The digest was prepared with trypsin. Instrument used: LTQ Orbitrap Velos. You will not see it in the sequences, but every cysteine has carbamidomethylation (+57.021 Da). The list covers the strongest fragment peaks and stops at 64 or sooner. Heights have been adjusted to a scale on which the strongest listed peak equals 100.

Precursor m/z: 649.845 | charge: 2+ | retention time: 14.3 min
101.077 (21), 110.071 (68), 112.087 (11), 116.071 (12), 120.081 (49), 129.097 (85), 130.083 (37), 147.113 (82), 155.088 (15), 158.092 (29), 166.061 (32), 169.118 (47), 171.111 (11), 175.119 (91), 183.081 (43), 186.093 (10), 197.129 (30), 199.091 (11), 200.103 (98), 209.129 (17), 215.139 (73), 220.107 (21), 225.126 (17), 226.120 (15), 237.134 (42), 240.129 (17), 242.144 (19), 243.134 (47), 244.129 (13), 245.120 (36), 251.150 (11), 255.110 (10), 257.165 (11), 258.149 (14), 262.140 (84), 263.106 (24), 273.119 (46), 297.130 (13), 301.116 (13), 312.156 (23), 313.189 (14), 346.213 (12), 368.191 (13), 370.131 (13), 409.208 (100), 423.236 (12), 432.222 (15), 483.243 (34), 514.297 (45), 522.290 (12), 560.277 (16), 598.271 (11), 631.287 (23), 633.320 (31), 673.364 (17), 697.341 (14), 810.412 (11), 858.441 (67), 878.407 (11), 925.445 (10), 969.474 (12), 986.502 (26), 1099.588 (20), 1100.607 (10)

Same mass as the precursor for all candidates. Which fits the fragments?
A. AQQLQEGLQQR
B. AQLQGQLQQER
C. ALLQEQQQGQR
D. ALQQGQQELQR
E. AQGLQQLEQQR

B

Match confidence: confident
Ion assignments: {"112.087": "immonium R-NH3", "158.092": "y1-NH3+", "175.119": "y1+", "200.103": "b2+", "313.189": "b3+", "423.236": "b4-H2O+", "432.222": "y3+", "560.277": "y4+", "673.364": "y5+", "858.441": "y7+", "969.474": "y8-NH3+", "986.502": "y8+", "1099.588": "y9+"}